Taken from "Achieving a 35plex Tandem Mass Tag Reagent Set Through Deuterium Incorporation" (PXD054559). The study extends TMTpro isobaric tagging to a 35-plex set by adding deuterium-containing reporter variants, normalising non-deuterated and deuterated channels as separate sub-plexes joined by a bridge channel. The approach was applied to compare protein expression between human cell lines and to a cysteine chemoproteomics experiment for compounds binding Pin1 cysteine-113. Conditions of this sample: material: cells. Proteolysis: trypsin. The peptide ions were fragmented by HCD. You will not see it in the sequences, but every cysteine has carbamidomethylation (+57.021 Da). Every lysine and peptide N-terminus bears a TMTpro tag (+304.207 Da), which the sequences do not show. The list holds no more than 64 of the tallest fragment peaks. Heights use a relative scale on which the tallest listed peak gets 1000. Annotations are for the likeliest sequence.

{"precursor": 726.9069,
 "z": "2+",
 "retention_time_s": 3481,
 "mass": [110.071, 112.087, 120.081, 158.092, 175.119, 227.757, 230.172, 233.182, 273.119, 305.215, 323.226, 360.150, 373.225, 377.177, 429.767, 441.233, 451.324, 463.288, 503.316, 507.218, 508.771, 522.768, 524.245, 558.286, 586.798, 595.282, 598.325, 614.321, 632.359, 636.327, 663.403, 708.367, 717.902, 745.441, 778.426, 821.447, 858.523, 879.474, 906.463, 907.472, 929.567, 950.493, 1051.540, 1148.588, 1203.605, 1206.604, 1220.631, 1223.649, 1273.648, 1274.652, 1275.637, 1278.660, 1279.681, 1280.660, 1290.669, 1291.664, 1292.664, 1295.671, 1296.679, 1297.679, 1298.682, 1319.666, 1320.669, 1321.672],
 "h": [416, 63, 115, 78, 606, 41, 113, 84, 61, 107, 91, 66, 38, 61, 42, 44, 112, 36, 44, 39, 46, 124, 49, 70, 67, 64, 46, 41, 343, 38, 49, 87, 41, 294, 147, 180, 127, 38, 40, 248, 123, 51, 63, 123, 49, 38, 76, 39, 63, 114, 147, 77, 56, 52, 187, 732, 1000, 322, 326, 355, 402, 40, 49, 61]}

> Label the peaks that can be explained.
175.119	y1
377.177	y3
524.245	y4
595.282	y5
708.367	y6
821.447	y7
950.493	y8
1051.540	y9
503.316	b2
632.359	b3
745.441	b4
858.523	b5
929.567	b6
158.092	y1-NH3
273.119	y2-NH3
360.150	y3-NH3
507.218	y4-NH3
717.902	precursor-H2O++
112.087	R-NH3 immonium
120.081	F immonium
305.215	cleaved tag

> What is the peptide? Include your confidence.
PTEIIAFSDR - secure, 99%

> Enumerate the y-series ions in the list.
y1, y3, y4, y5, y6, y7, y8 and y9.

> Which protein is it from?
Peroxiredoxin-1 (PRDX1, Q06830), residues 53 to 62.